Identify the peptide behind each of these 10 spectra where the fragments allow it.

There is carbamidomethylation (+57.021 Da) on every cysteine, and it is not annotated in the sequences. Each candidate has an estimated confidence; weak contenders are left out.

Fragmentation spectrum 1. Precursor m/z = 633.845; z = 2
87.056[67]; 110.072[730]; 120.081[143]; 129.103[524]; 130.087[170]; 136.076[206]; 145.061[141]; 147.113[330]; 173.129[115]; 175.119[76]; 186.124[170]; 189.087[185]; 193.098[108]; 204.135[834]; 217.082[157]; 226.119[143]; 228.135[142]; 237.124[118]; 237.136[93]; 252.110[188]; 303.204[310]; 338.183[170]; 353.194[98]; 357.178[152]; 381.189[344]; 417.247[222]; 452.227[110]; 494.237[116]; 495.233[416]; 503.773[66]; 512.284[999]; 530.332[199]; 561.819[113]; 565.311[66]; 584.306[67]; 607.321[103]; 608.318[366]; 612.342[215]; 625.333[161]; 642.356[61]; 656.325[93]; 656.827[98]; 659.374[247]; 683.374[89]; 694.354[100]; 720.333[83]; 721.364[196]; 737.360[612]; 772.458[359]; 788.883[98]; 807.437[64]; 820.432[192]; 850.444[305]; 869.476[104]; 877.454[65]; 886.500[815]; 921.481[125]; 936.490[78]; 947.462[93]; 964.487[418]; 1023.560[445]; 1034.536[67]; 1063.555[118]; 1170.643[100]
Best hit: [Acetyl]-TVHNIELNVGK with an M+1 precursor
ID confidence: probable
Peak assignments: 512.284 (y9^2+), 204.135 (y2), 886.500 (y8), 110.072 (Imm-H), 129.103 (y1-H2O), 1023.560 (y9), 608.318 (b5 isotope), 772.458 (y7), 147.113 (y1), 303.204 (y3), 659.374 (y6), 417.247 (y4), 530.332 (y5), 252.110 (int(HN)), 186.124 (y2-H2O), 130.087 (y1-NH3), 357.178 (int(NIE)), 228.135 (int(NI)), 494.237 (b4), 561.819 (y10^2+), 869.476 (y8-NH3), 607.321 (b5), 237.136 (int(VH)), 87.056 (Imm-N), 503.773 (y9-NH3^2+)

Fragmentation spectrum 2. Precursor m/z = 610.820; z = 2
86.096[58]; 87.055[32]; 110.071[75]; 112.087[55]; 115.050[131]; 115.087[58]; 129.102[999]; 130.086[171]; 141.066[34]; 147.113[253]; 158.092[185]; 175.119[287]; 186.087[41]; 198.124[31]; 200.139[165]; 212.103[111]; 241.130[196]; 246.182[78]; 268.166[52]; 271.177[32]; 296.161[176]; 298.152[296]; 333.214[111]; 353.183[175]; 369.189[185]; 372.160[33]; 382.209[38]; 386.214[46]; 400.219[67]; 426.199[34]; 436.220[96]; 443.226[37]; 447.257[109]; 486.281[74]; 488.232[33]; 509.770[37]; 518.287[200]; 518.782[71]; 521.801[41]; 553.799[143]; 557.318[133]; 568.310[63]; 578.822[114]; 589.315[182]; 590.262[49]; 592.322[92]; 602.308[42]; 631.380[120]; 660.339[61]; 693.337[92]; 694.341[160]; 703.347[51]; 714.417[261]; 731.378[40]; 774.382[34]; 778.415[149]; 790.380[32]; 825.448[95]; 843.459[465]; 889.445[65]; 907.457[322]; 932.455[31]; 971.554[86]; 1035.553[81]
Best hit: [Acetyl]-AAKEM[Oxidation]LANSVK with an M+1 precursor
ID confidence: probable
Peak assignments: 129.102 (y1-H2O), 843.459 (y8-CH4SO), 907.457 (y8), 714.417 (y7-CH4SO), 147.113 (y1), 296.161 (b3-NH3), 130.086 (y1-NH3), 778.415 (y7), 553.799 (y10^2+), 631.380 (y6), 333.214 (y3), 447.257 (y4), 971.554 (y9-CH4SO), 1035.553 (y9), 246.182 (y2), 889.445 (y8-H2O), 86.096 (Imm-L/I), 521.801 (y10-CH4SO^2+), 509.770 (y9-NH3^2+), 87.055 (Imm-N)

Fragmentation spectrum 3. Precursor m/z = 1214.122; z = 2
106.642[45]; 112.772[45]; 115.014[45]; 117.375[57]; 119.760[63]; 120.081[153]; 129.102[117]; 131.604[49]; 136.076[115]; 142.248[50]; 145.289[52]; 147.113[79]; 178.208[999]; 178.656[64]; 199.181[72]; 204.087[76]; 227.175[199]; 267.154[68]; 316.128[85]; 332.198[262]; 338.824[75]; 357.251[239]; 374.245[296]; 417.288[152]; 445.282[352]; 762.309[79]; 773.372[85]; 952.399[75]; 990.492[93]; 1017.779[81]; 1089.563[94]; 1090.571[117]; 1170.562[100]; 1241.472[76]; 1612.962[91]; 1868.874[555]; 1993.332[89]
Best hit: no reliable match

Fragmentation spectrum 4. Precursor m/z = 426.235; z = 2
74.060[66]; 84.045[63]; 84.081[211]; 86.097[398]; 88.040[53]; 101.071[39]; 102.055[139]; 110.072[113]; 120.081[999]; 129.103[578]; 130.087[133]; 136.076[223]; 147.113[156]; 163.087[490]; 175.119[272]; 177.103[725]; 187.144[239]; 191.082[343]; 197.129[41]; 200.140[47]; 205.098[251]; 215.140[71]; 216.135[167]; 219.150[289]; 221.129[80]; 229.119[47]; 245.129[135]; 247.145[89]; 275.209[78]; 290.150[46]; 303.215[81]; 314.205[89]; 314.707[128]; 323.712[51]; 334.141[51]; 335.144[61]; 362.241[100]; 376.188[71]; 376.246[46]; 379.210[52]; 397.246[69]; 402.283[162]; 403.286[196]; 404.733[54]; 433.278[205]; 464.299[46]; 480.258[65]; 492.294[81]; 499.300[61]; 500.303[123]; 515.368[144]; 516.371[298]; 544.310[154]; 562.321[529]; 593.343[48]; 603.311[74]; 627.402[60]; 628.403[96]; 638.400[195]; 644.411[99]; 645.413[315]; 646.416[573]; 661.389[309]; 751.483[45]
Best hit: [Acetyl]-FVEASKK with an M+1 precursor
ID confidence: probable
Peak assignments: 120.081 (Imm-F), 129.103 (y1-H2O), 562.321 (y5), 661.389 (y6), 84.081 (Imm-K-NH3), 433.278 (y4), 147.113 (y1), 544.310 (y5-H2O), 102.055 (Imm-E), 130.087 (y1-NH3), 362.241 (y3), 275.209 (y2), 84.045 (Imm-E-H2O)

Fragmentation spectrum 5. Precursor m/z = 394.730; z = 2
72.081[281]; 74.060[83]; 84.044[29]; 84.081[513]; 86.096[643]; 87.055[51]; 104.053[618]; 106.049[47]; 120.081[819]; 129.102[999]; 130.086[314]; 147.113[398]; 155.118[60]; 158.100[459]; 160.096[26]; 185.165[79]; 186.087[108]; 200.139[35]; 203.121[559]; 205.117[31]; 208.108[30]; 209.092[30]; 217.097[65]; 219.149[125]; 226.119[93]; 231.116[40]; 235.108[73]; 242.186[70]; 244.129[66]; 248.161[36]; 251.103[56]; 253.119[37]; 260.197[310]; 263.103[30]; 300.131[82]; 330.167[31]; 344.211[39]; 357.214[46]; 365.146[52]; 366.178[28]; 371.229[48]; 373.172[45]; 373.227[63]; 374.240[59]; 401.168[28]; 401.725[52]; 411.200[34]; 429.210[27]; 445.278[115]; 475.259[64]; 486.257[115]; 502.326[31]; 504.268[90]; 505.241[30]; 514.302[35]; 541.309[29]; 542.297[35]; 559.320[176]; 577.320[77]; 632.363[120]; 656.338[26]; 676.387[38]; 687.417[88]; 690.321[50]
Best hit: KEVGN[Deamidated]LK
ID confidence: probable
Peak assignments: 129.102 (y1-H2O), 86.096 (Imm-L/I), 84.081 (Imm-K-NH3), 147.113 (y1), 130.086 (y1-NH3), 260.197 (y2), 72.081 (Imm-V), 242.186 (y2-H2O), 357.214 (b3), 514.302 (y5-NH3), 208.108 (y4-NH3^2+), 84.044 (Imm-E-H2O), 401.168 (int(EVGN[Deamidated]))

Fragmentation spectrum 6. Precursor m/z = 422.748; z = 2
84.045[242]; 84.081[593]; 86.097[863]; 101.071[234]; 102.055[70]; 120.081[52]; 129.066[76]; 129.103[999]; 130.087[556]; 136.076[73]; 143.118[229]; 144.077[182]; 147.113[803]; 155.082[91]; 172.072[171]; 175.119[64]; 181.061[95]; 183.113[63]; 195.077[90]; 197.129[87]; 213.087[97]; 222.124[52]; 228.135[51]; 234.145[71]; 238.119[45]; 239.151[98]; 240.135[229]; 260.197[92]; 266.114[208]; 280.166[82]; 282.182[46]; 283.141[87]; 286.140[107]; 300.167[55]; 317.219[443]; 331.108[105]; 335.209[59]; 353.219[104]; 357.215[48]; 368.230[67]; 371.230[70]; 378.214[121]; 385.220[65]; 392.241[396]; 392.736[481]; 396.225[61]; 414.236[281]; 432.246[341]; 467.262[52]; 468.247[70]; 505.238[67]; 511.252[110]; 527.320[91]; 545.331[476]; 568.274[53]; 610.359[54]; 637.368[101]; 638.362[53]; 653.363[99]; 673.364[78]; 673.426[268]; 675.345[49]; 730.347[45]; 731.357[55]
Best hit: [Acetyl]-QKLDGLK with an M+1 precursor
ID confidence: favoured
Lower-ranked matches: [Acetyl]-Q[Deamidated]KLDGLK [outside chance]
The extra dalton could be deamidation or an isotope peak.
Peak assignments, taking the likeliest candidate: 129.103 (y1-H2O), 86.097 (Imm-L/I), 147.113 (y1), 84.081 (Imm-K-NH3), 130.087 (y1-NH3), 545.331 (y5), 317.219 (y3), 432.246 (y4), 414.236 (y4-H2O), 673.426 (y6), 84.045 (Imm-Q-NH3), 101.071 (Imm-Q), 286.140 (int(LDG)), 260.197 (y2), 527.320 (y5-H2O), 357.215 (int(KLD))

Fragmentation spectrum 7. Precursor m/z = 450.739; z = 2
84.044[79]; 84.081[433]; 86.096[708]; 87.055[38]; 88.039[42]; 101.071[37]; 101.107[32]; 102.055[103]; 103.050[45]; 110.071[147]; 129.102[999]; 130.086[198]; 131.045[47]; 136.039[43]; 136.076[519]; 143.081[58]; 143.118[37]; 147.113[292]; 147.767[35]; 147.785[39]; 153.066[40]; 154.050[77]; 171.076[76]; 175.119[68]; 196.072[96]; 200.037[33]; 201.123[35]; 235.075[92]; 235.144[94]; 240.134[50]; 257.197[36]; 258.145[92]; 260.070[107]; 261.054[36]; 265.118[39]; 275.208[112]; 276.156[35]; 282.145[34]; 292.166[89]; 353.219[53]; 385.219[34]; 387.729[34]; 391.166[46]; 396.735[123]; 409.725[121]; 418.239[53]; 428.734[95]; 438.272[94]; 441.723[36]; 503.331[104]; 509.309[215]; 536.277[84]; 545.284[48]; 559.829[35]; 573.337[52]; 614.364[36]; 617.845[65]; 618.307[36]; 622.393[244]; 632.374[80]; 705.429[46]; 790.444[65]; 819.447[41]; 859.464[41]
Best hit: [Acetyl]-SM[Oxidation]LAYKK with an M+2 precursor
ID confidence: probable
Peak assignments: 129.102 (y1-H2O), 86.096 (Imm-L/I), 136.076 (Imm-Y), 84.081 (Imm-K-NH3), 147.113 (y1), 622.393 (y5), 509.309 (y4), 130.086 (y1-NH3), 275.208 (y2), 102.055 (a1), 438.272 (y3), 353.219 (y6-CH4SO^2+), 705.429 (y6-CH4SO), 257.197 (y2-H2O), 385.219 (y6^2+), 101.107 (Imm-K)

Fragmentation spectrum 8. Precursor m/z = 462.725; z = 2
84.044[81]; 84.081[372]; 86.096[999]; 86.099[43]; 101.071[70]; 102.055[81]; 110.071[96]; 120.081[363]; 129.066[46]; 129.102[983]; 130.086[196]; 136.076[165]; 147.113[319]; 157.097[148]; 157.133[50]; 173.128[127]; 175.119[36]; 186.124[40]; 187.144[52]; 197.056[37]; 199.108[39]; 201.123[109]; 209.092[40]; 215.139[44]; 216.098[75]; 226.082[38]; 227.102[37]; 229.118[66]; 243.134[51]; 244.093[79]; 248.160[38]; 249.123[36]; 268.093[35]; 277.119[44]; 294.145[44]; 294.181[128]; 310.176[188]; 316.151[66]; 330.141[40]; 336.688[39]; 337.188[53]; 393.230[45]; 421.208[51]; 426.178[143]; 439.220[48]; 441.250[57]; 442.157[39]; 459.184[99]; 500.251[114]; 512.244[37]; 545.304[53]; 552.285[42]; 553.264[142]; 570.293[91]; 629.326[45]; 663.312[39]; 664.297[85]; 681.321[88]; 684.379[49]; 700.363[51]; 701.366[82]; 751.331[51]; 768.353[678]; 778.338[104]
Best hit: [Acetyl]-LSQNEYK with an M+1 precursor
ID confidence: probable
Peak assignments: 86.096 (Imm-L/I), 129.102 (y1-H2O), 768.353 (y6), 84.081 (Imm-K-NH3), 147.113 (y1), 130.086 (y1-NH3), 310.176 (y2), 136.076 (Imm-Y), 553.264 (y4), 459.184 (int(SQNE)), 681.321 (y5), 664.297 (y5-NH3), 102.055 (Imm-E), 84.044 (Imm-E-H2O), 244.093 (int(NE)), 216.098 (int(SQ)), 101.071 (Imm-Q), 243.134 (b2), 751.331 (y6-NH3), 421.208 (y3-H2O), 439.220 (y3), 215.139 (a2), 330.141 (int(SQN)), 663.312 (y5-H2O), 226.082 (int(NE-H2O))

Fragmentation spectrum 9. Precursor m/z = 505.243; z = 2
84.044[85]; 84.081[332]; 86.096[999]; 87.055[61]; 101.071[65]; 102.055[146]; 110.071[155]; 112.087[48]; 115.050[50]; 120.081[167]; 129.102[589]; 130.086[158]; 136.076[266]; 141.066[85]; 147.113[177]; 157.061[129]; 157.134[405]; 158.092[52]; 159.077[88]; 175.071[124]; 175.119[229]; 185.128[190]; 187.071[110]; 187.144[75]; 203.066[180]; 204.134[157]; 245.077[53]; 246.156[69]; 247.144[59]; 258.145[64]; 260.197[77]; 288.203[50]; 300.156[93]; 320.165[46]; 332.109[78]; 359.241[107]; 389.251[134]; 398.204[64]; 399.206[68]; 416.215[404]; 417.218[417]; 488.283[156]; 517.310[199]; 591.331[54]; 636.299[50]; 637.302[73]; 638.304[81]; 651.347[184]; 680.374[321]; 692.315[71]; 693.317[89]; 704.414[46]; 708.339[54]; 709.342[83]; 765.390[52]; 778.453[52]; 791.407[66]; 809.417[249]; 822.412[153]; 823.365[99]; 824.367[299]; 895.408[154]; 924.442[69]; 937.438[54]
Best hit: AN[Deamidated]GNYEIAR with an M+1 precursor
ID confidence: secure
Peak assignments: 86.096 (Imm-L/I), 136.076 (Imm-Y), 175.119 (y1), 651.347 (y5), 488.283 (y4), 822.412 (y7), 102.055 (Imm-E), 187.071 (b2), 359.241 (y3), 159.077 (a2), 84.044 (Imm-E-H2O), 246.156 (y2), 87.055 (Imm-N), 937.438 (y8), 765.390 (y6), 158.092 (y1-NH3), 112.087 (Imm-R-NH3)

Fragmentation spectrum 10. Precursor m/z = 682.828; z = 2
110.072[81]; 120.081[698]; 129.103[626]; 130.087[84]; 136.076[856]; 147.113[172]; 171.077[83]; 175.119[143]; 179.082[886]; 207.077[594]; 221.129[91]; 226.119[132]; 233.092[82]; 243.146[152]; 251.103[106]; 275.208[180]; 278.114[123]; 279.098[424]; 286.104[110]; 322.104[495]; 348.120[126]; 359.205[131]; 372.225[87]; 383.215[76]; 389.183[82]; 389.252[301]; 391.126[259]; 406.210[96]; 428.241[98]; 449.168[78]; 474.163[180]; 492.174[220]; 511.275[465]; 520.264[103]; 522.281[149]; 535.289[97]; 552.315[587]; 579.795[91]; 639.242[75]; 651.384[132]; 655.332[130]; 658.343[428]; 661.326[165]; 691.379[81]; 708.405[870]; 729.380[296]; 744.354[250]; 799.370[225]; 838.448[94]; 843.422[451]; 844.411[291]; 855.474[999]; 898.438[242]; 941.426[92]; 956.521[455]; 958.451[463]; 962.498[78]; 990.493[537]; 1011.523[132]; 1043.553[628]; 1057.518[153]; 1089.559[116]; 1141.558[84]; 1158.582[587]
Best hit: [Acetyl]-YDSTFGVYNKK with an M+1 precursor
ID confidence: probable
Peak assignments: 855.474 (y7), 708.405 (y6), 136.076 (Imm-Y), 120.081 (Imm-F), 1043.553 (y9), 129.103 (y1-H2O), 552.315 (y4), 1158.582 (y10), 956.521 (y8), 389.252 (y3), 275.208 (y2), 147.113 (y1), 243.146 (int(NK)), 522.281 (y9^2+), 651.384 (y5), 278.114 (int(YN)), 428.241 (y7^2+), 535.289 (y4-NH3), 406.210 (int(YNK)), 838.448 (y7-NH3), 579.795 (y10^2+), 372.225 (y3-NH3), 1141.558 (y10-NH3), 130.087 (y1-NH3), 691.379 (y6-NH3)

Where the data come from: The sample analysed here came from Borreliella burgdorferi.